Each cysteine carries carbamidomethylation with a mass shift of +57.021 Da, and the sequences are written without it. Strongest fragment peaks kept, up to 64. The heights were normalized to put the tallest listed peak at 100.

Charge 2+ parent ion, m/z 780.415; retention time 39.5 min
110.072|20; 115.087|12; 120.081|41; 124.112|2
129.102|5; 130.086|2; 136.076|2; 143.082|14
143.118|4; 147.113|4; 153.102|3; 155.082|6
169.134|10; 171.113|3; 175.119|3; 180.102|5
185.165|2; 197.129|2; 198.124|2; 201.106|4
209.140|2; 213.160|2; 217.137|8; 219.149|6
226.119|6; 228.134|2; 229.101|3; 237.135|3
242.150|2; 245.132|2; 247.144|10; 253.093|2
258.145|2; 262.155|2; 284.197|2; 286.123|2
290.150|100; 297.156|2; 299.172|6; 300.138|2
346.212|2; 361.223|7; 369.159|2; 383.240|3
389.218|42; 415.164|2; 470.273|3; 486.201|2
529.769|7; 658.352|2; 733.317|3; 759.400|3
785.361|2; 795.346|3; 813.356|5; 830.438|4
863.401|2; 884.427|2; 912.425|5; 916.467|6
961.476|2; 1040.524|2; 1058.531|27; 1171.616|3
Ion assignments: 147.11: y1 | 383.24: y3 | 470.27: y4 | 658.35: y6 | 759.40: y7 | 830.44: y8 | 961.48: y9 | 1058.53: y10 | 529.77: y10++ | 1171.62: y11 | 143.08: b1 | 290.15: b2 | 389.22: b3 | 129.10: y1-H2O | 130.09: y1-NH3 | 1040.52: y10-H2O | 115.09: a1 | 262.16: a2 | 361.22: a3 | 185.17: VI-CO internal | 201.11: PM-CO internal | 209.14: HV-CO internal | 213.16: VI internal | 219.15: FV-CO internal | 229.10: PM internal | 237.14: HV internal | 247.14: FV internal | 300.14: PMA internal | 110.07: imm H | 120.08: imm F
ID: [Carbamyl]-VFVIPMATSTSHVK
Reliability: highly likely
Chemical formula: C70H114N18O20S
Calculated mass: 1558.8177 Da
Bond coverage: 11 of 13
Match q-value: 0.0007
Observed mass: 1558.815 Da
Residues whose order the peaks leave open: S9-T10, H12-V13

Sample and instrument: Protease for the digest: trypsin. How were the spectra acquired? On Q Exactive, using HCD.